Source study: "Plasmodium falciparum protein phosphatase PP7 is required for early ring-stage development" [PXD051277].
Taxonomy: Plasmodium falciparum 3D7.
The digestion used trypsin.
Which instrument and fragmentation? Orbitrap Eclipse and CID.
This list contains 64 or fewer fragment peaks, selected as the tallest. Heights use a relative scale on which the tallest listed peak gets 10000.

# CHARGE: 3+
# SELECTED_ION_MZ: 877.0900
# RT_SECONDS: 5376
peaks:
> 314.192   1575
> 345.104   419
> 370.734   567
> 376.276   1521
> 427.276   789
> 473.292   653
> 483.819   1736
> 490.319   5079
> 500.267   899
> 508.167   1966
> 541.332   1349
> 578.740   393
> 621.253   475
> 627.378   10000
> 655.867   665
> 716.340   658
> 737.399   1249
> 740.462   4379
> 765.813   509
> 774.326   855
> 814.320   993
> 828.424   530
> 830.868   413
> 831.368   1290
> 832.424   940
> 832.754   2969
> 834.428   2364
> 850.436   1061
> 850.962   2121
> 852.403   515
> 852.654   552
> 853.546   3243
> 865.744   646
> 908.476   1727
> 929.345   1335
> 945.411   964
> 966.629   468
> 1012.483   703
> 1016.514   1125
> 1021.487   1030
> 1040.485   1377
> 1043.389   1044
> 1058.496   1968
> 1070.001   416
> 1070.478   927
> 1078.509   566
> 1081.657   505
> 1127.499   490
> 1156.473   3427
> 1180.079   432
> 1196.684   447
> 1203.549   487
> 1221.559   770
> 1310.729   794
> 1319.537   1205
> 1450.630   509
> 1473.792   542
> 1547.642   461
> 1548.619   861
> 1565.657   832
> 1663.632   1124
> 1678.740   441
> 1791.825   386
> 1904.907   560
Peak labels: 627.38 [y3], 490.32 [y2], 740.46 [y4], 1156.47 [b8], 853.55 [y5], 850.96 [y12++], 1058.50 [b8-H3PO4], 508.17 [internal-YNDD], 483.82 [y6++], 908.48 [y13++], 314.19 [y3++], 376.28 [y1], 541.33 [y7++], 929.35 [b6], 831.37 [b6-H3PO4], 737.40 [y10++], 1319.54 [b9], 1016.51 [y15++], 1663.63 [b12], 1043.39 [b7], 1021.49 [b16-H3PO4++], 814.32 [b5], 945.41 [b7-H3PO4], 1070.48 [b16++], 500.27 [b3-H3PO4], 1548.62 [b11], 1565.66 [b12-H3PO4], 1310.73 [y9], 427.28 [y5++], 1221.56 [b9-H3PO4], 655.87 [y9++], 716.34 [b5-H3PO4], 473.29 [y2-NH3], 370.73 [y4++], 1078.51 [b17-H3PO4++], 1904.91 [b15-H3PO4], 1473.79 [y10], 1450.63 [b11-H3PO4], 1081.66 [y7], 1127.50 [b17++], 966.63 [y6], 1196.68 [y8], 1678.74 [b13-H3PO4], 345.10 [internal-DDN], 1791.83 [b14-H3PO4]
Top hit: (tmt)-NSS(ph)TDDNIYNDDILIHNK(tmt)
Reliability: moderate
Other possibilities: (tmt)-NS(ph)STDDNIYNDDILIHNK(tmt) - very low
Protein: DnaJ protein, putative (PF3D7_1411300, Q8ILY2) | Location: 211-228 | Species: Plasmodium falciparum